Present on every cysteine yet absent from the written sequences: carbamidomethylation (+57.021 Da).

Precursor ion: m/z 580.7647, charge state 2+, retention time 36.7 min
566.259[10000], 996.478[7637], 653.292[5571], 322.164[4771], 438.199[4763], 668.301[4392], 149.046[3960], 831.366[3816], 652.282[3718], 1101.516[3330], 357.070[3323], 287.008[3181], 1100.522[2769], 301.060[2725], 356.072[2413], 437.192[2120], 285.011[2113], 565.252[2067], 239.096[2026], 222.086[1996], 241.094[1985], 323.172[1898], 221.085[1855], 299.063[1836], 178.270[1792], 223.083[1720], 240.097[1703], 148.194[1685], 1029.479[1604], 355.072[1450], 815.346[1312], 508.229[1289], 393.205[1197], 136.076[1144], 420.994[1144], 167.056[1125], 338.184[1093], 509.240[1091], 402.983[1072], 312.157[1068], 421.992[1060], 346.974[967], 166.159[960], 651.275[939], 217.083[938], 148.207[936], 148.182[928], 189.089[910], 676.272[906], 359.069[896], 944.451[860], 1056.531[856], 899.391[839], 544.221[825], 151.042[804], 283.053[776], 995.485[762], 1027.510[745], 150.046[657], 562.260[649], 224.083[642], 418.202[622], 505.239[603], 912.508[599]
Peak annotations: 566.259: z5+H; 996.478: c9; 653.292: z6+H; 322.164: z2; 438.199: z3+H; 668.301: y6; 831.366: y7; 652.282: z6; 437.192: z3; 565.252: z5; 323.172: z2+H; 1029.479: z9; 815.346: z7; 508.229: z4; 136.076: immonium Y; 338.184: y2; 509.240: z4+H; 312.157: b3-H2O; 651.275: y6-NH3; 217.083: b2; 189.089: a2; 944.451: y8
Ranking: {"DTIYSGADRY": 0.99}
PTMs: none
Mass error: +0.2 ppm
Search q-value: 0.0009
From protein: B9 domain-containing protein 2 (B9D2, Q9BPU9)
Protein positions: 138-147
Species: Homo sapiens
Measured neutral mass: 1159.515 Da
Order taken from the database: none

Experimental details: The sample under study is from Homo sapiens. No digest: the peptides were measured without adding a protease. Spectra were recorded on Orbitrap Fusion Lumos using EThcD fragmentation.